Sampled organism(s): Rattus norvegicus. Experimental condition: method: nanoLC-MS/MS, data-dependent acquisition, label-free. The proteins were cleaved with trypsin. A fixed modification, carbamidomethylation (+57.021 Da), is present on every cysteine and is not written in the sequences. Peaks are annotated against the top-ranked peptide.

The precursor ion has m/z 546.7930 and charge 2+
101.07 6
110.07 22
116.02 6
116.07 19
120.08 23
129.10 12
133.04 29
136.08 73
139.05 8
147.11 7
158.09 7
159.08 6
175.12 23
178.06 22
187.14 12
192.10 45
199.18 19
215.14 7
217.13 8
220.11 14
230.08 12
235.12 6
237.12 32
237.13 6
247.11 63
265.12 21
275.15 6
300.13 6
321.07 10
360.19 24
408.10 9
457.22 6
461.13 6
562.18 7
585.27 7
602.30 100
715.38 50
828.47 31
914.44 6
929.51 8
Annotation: [(175.12, "y1 +R"), (602.30, "y6"), (715.38, "y7 +I"), (828.47, "y8 +L"), (929.51, "y9 +T"), (265.12, "b2 +YT"), (158.09, "y1-NH3"), (457.22, "y4-NH3"), (585.27, "y6-NH3"), (247.11, "b2-H2O"), (360.19, "b3-H2O"), (237.12, "a2"), (187.14, "TL-CO internal"), (215.14, "TL internal"), (300.13, "NGQ internal"), (101.07, "imm. Q"), (136.08, "imm. Y")]
Interpretation: YTLIGANGQR
Confidence in the match: 0.99
Monoisotopic mass: 1091.5724 Da; Bonds covered: 5 of 9; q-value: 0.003; Order not shown by the fragments: G5-Q9